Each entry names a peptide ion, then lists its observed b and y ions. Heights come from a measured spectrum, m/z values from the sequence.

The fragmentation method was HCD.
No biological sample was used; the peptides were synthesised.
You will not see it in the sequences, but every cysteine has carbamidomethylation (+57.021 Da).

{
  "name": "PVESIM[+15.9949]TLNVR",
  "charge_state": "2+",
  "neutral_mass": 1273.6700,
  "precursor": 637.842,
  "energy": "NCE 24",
  "data": [[175.119, 9, "y1"], [197.128, 64, "b2"], [274.187, 6, "y2"], [326.171, 41, "b3"], [388.230, 18, "y3"], [413.203, 18, "b4"], [431.744, 2, "y7²⁺"], [475.260, 1, "y8²⁺"], [501.314, 9, "y4"], [526.287, 11, "b5"], [539.782, 10, "y9²⁺"], [589.316, 7, "y10²⁺"], [602.362, 22, "y5"], [673.323, 9, "b6"], [749.397, 43, "y6"], [774.370, 2, "b7"], [862.482, 18, "y7"], [887.454, 4, "b8"], [949.514, 50, "y8"], [1001.497, 3, "b9"], [1078.556, 100, "y9"], [1100.566, 3, "b10"], [1177.625, 13, "y10"]]
}

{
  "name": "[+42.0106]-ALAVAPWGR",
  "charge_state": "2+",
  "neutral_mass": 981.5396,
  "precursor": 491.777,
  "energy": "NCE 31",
  "data": [[175.119, 6, "y1"], [227.139, 86, "b2"], [232.140, 1, "y2"], [258.140, 11, "y4²⁺"], [293.658, 5, "y5²⁺"], [298.176, 100, "b3"], [397.245, 28, "b4"], [418.220, 3, "y3"], [468.282, 4, "b5"], [515.273, 71, "y4"], [586.310, 98, "y5"], [685.378, 78, "y6"], [756.415, 44, "y7"], [869.499, 2, "y8"]]
}

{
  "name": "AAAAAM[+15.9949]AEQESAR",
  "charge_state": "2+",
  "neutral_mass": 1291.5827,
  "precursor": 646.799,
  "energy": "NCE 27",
  "data": [[143.081, 31, "b2"], [175.119, 8, "y1"], [214.119, 83, "b3"], [246.156, 10, "y2"], [285.156, 69, "b4"], [333.188, 23, "y3"], [356.193, 33, "b5"], [462.231, 22, "y4"], [469.206, 25, "y8²⁺"], [503.228, 26, "b6"], [504.724, 37, "y9²⁺"], [540.243, 31, "y10²⁺"], [574.265, 15, "b7"], [575.761, 59, "y11²⁺"], [590.289, 38, "y5"], [611.280, 10, "y12²⁺"], [703.308, 8, "b8"], [719.332, 55, "y6"], [790.369, 100, "y7"], [831.367, 4, "b9"], [937.404, 88, "y8"], [960.409, 5, "b10"], [1008.441, 94, "y9"], [1047.441, 1, "b11"], [1079.479, 31, "y10"], [1118.478, 1, "b12"], [1150.516, 12, "y11"]]
}

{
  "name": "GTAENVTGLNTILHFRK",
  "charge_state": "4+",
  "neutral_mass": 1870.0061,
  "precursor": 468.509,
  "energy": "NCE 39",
  "data": [[147.113, 19, "y1"], [159.076, 25, "b2"], [234.147, 3, "y5³⁺"], [294.174, 15, "y4²⁺"], [303.214, 11, "y2"], [350.716, 12, "y5²⁺"], [359.156, 6, "b4"], [407.258, 5, "y6²⁺"], [450.282, 37, "y3"], [457.782, 12, "y7²⁺"], [473.199, 13, "b5"], [514.804, 26, "y8²⁺"], [571.346, 9, "y9²⁺"], [587.341, 79, "y4"], [599.856, 29, "y10²⁺"], [650.380, 12, "y11²⁺"], [700.425, 100, "y5"], [813.509, 39, "y6"], [914.557, 32, "y7"], [1028.600, 31, "y8"], [1198.705, 4, "y10"]]
}

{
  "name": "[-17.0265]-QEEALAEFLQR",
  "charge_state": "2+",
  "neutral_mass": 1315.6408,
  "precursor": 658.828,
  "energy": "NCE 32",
  "data": [[175.119, 10, "y1"], [241.082, 29, "b2"], [303.178, 12, "y2"], [370.124, 67, "b3"], [416.262, 13, "y3"], [441.162, 79, "b4"], [554.246, 19, "b5"], [563.330, 34, "y4"], [625.283, 8, "b6"], [692.373, 47, "y5"], [754.325, 3, "b7"], [763.410, 100, "y6"], [876.494, 28, "y7"], [947.531, 7, "y8"]]
}

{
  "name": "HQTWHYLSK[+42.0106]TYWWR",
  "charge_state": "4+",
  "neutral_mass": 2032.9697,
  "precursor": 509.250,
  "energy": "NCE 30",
  "data": [[175.119, 13, "y1"], [266.125, 8, "b2"], [274.142, 4, "y3²⁺"], [345.659, 14, "b5²⁺"], [355.674, 3, "y4²⁺"], [361.198, 39, "y2"], [427.191, 19, "b6²⁺"], [442.219, 13, "b10³⁺"], [483.733, 24, "b7²⁺"], [527.249, 16, "b8²⁺"], [547.278, 100, "y3"], [553.252, 3, "b4"], [612.301, 13, "b9²⁺"], [662.825, 12, "b10²⁺"], [690.311, 9, "b5"], [710.341, 34, "y4"], [811.389, 10, "y5"], [853.374, 4, "b6"], [966.458, 6, "b7"], [1053.490, 3, "b8"]]
}

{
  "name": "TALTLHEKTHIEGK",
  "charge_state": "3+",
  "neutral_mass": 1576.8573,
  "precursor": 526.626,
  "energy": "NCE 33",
  "data": [[147.113, 8, "y1"], [173.092, 52, "b2"], [204.134, 21, "y2"], [286.176, 8, "b3"], [292.164, 2, "y5²⁺"], [333.177, 15, "y3"], [342.687, 1, "y6²⁺"], [387.224, 3, "b4"], [406.735, 2, "y7²⁺"], [446.261, 8, "y4"], [471.256, 2, "y8²⁺"], [539.786, 48, "y9²⁺"], [566.809, 2, "b10²⁺"], [583.320, 7, "y5"], [596.328, 26, "y10²⁺"], [623.351, 2, "b11²⁺"], [637.367, 3, "b6"], [646.852, 55, "y11²⁺"], [684.367, 10, "y6"], [687.872, 2, "b12²⁺"], [703.394, 100, "y12²⁺"], [738.912, 29, "y13²⁺"], [812.462, 9, "y7"], [941.505, 14, "y8"], [1078.564, 7, "y9"], [1191.648, 1, "y10"]]
}

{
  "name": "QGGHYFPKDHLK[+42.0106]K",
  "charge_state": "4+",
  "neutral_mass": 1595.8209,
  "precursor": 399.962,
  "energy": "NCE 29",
  "data": [[147.113, 22, "y1"], [215.655, 3, "y3²⁺"], [272.119, 1, "b5²⁺"], [284.184, 20, "y4²⁺"], [303.184, 11, "y7³⁺"], [317.218, 55, "y2"], [341.698, 9, "y5²⁺"], [352.206, 1, "y8³⁺"], [380.168, 1, "b4"], [405.745, 20, "y6²⁺"], [406.561, 1, "y9³⁺"], [430.302, 31, "y3"], [452.247, 11, "y10³⁺"], [454.272, 100, "y7²⁺"], [471.254, 4, "y11³⁺"], [490.261, 16, "y12³⁺"], [527.806, 16, "y8²⁺"], [567.361, 23, "y4"], [609.338, 6, "y9²⁺"], [640.812, 5, "b11²⁺"], [682.388, 32, "y5"], [810.483, 15, "y6"], [907.536, 11, "y7"]]
}